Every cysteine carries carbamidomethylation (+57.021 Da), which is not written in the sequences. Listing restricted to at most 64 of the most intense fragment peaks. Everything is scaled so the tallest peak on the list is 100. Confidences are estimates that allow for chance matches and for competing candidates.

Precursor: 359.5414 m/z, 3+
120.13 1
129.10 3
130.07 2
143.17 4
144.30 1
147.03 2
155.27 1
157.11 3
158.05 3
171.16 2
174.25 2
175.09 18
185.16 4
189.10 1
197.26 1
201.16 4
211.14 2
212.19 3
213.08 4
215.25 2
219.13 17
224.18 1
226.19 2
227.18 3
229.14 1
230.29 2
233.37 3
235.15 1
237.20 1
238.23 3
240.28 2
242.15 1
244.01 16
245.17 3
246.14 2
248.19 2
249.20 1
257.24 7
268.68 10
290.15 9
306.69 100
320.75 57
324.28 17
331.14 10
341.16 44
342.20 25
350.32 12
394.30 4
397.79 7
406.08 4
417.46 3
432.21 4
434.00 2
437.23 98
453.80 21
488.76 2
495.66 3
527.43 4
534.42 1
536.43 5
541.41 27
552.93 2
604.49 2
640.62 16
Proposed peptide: GIKEIVFDR [high]
Modifications: none; Calculated monoisotopic mass: 1075.6026 Da; Mass error: -0.2 ppm; Intensity explained: 46%; Cleavages seen: 5 of 8; Organism: Staphylococcus aureus; Neutral mass: 1075.602 Da; Stretches of unproven order: G1-I2, K3-I5
Ion assignments:
143.17  a2
157.11  y1-H2O
175.09  y1
219.13  y3++
268.68  y4++
290.15  y2
320.75  b6++
394.30  b7++
437.23  y3
453.80  y7++
536.43  y4
541.41  b5
640.62  b6

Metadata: Origin (species): Staphylococcus aureus subsp. aureus str. Newman. Conditions of this sample: strain: Newman; material: cells; medium: chemically defined medium without methionine; treatment: methionine addition after methionine deprivation; dose: 10 mM methionine. The digesting enzyme was trypsin. Fragments were measured at unit resolution, so match them within 0.5 m/z.